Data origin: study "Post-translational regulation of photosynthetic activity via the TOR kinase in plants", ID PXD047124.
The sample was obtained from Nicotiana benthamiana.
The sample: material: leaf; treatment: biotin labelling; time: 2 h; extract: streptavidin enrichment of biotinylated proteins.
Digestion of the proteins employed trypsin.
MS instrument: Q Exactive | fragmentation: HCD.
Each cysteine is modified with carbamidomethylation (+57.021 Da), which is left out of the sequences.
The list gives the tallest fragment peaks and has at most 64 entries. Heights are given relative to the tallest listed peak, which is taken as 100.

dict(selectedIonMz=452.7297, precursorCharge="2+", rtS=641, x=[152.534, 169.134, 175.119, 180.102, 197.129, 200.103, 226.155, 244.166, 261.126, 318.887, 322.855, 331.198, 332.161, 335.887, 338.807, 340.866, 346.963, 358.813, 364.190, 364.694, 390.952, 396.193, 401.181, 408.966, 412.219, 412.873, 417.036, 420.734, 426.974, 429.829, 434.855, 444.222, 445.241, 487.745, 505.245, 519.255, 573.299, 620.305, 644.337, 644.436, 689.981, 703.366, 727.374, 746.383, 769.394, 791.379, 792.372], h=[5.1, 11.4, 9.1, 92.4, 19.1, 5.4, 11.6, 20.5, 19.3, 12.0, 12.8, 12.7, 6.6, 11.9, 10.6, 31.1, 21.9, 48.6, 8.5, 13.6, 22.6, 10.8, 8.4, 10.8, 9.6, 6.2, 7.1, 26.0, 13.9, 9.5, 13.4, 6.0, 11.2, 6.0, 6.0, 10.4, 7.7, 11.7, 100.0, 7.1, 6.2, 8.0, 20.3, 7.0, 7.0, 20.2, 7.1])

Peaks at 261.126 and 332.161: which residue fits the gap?
A residue mass of 71.037, that of alanine (A), matches the observed gap of 71.035.

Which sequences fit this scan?
LM[Oxidation]AQNSPK (99%)

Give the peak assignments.
244.166: y(2), 331.198: y(3), 445.241: y(4), 573.299: y(5), 644.337: y(6), 791.379: y(7), 396.193: y(7)^2+, 261.126: b(2), 332.161: b(3), 226.155: y(2)-H2O, 727.374: y(7)-CH4SO, 364.190: y(7)-CH4SO^2+, 197.129: b(2)-CH4SO, 420.734: precursor-CH4SO^2+, 444.222: precursor-NH3^2+, 401.181: int(AQNS)

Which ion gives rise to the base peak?
That peak, m/z 644.337, is y(6): the last 6 residues (AQNSPK), charge 1+.

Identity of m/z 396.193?
The identity of the m/z 396.193 peak is y(7)^2+: the last 7 residues (MAQNSPK), charge 2+.

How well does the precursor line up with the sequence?
Calculation gives m/z 452.7315, hence an error of -3.9 ppm.